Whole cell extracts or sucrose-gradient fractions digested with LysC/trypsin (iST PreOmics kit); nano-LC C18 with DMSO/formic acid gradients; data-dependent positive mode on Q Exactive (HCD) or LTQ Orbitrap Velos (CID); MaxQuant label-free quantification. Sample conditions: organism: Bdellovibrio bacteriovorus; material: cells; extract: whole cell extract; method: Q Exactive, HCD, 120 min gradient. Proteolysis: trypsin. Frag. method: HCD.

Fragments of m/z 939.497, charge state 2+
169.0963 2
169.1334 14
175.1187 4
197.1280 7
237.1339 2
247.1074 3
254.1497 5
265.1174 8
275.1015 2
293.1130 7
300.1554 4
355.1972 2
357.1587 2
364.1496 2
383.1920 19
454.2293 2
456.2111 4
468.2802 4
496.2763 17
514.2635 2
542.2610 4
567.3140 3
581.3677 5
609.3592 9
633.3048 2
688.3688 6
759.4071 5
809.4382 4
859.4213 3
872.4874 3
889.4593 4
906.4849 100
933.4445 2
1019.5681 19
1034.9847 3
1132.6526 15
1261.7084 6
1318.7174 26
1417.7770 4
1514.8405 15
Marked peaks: y1 +R (175.1187), y7 (809.4382), y8 +P (906.4849), y9 +I (1019.5681), y10 +L (1132.6526), y12 +GE (1318.7174), y13 +V (1417.7770), y14 +P (1514.8405), b2 +EY (293.1130), b3 +A (364.1496), b8 (859.4213), y8-NH3 (889.4593), b2-H2O (275.1015), b5-H2O (542.2610), a2 (265.1174), int AP (169.0963), int PV-CO (169.1334), int PV (197.1280), int PVG (254.1497), int GEL (300.1554), int PGMA (357.1587), int PVGE (383.1920), int PVGEL (496.2763), int PVGELI (609.3592), int PGMAYL (633.3048)
Sequence: EYAPVGELIPGMAYLVR - secure, 99%
Matched intensity: 85%; Backbone bonds with an ion: 9 of 16; Neutral mass: 1876.979 Da; Order not shown by the fragments: E1-Y2, G6-E7, G11-V16